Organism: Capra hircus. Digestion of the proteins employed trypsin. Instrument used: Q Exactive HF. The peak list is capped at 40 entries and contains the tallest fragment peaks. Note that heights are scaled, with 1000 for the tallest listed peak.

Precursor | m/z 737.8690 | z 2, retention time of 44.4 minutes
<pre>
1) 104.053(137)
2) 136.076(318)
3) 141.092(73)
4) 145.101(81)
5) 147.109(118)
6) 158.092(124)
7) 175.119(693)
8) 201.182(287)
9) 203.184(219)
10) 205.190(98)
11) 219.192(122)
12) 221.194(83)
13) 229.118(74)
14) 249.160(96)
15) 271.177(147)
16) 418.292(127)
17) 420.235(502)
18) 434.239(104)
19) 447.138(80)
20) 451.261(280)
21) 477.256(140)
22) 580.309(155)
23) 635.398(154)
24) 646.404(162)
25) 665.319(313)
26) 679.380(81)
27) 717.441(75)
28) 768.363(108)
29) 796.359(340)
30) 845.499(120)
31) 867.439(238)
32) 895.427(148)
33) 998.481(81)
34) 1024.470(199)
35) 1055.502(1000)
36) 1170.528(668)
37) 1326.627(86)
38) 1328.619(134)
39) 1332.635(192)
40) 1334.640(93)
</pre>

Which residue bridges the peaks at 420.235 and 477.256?
The gap comes to 57.021. The residue that fits is glycine (G), residue mass 57.021.

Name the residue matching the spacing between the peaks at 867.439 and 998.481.
gap=131.042; residue=methionine (M); residue mass=131.040

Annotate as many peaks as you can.
175.119 y1 +R
451.261 y3 +YL
580.309 y4 +E
679.380 y5 +V
867.439 y7 +GM
998.481 y8 +M
1055.502 y9 +G
420.235 b1 +[iTRAQ8plex]-D
477.256 b2 +G
665.319 b4 +MG
796.359 b5 +M
895.427 b6 +V
1024.470 b7 +E
158.092 y1-NH3
271.177 y2-NH3
434.239 y3-NH3
768.363 a5
229.118 VE internal
104.053 immonium M
136.076 immonium Y

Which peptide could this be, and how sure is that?
[iTRAQ8plex]-DGMGMVEYLR [0.99]
Likely interfering peptide: [iTRAQ8plex]-LLDAQLSTGGTVDPSK[iTRAQ8plex]/3 at m/z 737.42, with y3 635.398, b3 646.404, b4 717.441, b5 845.499